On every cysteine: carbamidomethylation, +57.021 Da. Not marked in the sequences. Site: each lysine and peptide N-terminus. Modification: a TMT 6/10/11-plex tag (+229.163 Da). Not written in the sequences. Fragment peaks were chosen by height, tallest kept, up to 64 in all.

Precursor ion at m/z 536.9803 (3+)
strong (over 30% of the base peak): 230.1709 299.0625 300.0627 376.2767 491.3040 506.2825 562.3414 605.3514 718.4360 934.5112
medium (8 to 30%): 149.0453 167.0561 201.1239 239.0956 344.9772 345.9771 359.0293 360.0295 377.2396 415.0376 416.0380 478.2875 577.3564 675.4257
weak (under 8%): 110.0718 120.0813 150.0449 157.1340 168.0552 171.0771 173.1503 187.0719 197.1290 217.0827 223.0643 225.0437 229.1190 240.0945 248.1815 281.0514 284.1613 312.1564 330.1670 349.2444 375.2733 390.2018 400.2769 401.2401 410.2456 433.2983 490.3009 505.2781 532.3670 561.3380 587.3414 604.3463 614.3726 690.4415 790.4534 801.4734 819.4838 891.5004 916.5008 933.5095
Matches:
#1 FEVLTDLAN[Deamidated]K [secure, 99%]
Elemental formula: C68[13C]8H123N13[15N]2O22 | Mass error: +0.9 ppm | Protein match: Protein phosphatase 1L (Ppm1l, Q8BHN0) | Protein positions: 109-118 | Protein's organism: Mus musculus
Peaks accounted for: immonium F at 120.0813; internal-AN[Deamidated] at 187.0719; internal-EV-CO at 201.1239; internal-TD at 217.0827; internal-EV at 229.1190; tag ion at 230.1709; internal-LTD-H2O at 312.1564; internal-LTD at 330.1670; a1+ at 349.2444; y1+ at 376.2767; b1+ at 377.2396; a2+ at 478.2875; y2+ at 491.3040; b2+ at 506.2825; y3+ at 562.3414; a3+ at 577.3564; b3-H2O+ at 587.3414; b3+ at 605.3514; y4+ at 675.4257; a4+ at 690.4415; b4+ at 718.4360; y5+ at 790.4534; b5-H2O+ at 801.4734; b5+ at 819.4838; y6+ at 891.5004; b6-H2O+ at 916.5008; b6+ at 934.5112

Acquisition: The sample originates from Mus musculus.